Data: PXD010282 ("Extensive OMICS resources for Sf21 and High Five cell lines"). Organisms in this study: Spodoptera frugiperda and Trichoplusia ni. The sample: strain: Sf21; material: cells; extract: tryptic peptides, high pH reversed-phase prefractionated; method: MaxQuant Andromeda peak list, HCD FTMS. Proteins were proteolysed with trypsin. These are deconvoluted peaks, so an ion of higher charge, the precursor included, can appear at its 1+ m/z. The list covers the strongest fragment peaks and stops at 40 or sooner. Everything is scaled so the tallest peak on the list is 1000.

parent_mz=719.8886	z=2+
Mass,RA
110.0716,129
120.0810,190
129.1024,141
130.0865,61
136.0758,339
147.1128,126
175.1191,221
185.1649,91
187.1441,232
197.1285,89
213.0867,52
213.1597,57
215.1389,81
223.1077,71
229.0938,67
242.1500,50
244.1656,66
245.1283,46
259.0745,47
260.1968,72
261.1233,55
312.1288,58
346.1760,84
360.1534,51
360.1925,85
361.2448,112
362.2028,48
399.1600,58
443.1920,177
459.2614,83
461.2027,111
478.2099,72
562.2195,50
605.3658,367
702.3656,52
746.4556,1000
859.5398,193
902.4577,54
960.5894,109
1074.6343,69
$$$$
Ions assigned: 746.46 y6, 136.08 Imm-Y, 187.14 int TI-CO, 175.12 y1, 859.54 y7, 960.59 y8, 185.16 int VI-CO, 197.13 int TI-H2O, 360.19 int PYV, 459.26 int PYVV, 215.14 int TI, 223.11 a2, 1074.63 y9, 229.09 int NN, 213.16 int VI, 261.12 int PY
Sequence: YSNNTIPYVVIR
Certainty: 90%
Modifications: none
Calculated monoisotopic mass: 1437.7616 Da
Share of listed intensity explained: 56%
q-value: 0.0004
Order not fixed by the main ion series: Y1-N3, P7-I11